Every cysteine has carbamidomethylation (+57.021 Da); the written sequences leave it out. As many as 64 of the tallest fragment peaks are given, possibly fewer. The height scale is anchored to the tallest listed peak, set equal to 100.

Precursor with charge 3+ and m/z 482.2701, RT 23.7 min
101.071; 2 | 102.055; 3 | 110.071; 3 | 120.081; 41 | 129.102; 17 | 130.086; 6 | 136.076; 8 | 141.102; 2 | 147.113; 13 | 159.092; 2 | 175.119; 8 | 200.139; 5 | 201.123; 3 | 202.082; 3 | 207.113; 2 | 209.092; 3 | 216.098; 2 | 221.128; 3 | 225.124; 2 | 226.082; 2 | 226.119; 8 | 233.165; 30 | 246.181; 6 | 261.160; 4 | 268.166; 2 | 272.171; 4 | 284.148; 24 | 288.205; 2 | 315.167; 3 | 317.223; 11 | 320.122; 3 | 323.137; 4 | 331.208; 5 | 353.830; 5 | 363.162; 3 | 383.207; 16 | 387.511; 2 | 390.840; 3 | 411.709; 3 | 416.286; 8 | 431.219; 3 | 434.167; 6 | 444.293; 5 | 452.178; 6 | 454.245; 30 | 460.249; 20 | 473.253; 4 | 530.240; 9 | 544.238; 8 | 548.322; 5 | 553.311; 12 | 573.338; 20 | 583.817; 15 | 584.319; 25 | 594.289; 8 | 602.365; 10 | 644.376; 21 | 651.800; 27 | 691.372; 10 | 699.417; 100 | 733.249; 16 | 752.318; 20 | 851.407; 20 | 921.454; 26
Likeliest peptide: FLQDNKPWVAVK
Reliability: 99%
Not ruled out: none in contention
Modified residues: none; Monoisotopic mass: 1443.7874 Da; Explained intensity: 45%; Cleavages seen: 6 of 11; Order not fixed by the main ion series: F1-L2, Q3-K6, V9-A10
Identified fragments:
101.071; 2 imm(Q) | 102.055; 3 ? | 110.071; 3 ? | 120.081; 41 imm(F) | 129.102; 17 y1-H2O | 130.086; 6 y1-NH3 | 136.076; 8 ? | 141.102; 2 ? | 147.113; 13 y1 | 159.092; 2 imm(W) | 175.119; 8 ? | 200.139; 5 ? | 201.123; 3 ? | 202.082; 3 ? | 207.113; 2 ? | 209.092; 3 ? | 216.098; 2 ? | 221.128; 3 ? | 225.124; 2 ? | 226.082; 2 ? | 226.119; 8 ? | 233.165; 30 a2 | 246.181; 6 y2 | 261.160; 4 b2 | 268.166; 2 ? | 272.171; 4 ? | 284.148; 24 ? | 288.205; 2 ? | 315.167; 3 ? | 317.223; 11 ? | 320.122; 3 ? | 323.137; 4 ? | 331.208; 5 ? | 353.830; 5 ? | 363.162; 3 ? | 383.207; 16 int PWV | 387.511; 2 ? | 390.840; 3 ? | 411.709; 3 ? | 416.286; 8 y4 | 431.219; 3 ? | 434.167; 6 ? | 444.293; 5 ? | 452.178; 6 ? | 454.245; 30 int PWVA | 460.249; 20 ? | 473.253; 4 ? | 530.240; 9 ? | 544.238; 8 ? | 548.322; 5 ? | 553.311; 12 int PWVAV | 573.338; 20 ? | 583.817; 15 y10-H2O++ | 584.319; 25 ? | 594.289; 8 ? | 602.365; 10 y5 | 644.376; 21 ? | 651.800; 27 ? | 691.372; 10 ? | 699.417; 100 y6 | 733.249; 16 ? | 752.318; 20 ? | 851.407; 20 ? | 921.454; 26 ?

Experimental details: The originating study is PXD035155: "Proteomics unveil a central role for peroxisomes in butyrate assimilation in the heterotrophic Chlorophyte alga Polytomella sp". This sample is of Polytomella sp. SAG 198.80 origin. The sample: strain: SAG 198.80; material: cells; medium: HBP medium with butyrate (1 gC/L); time: exponential growth phase. Proteolysis was carried out with trypsin. MS used: Q Exactive HF.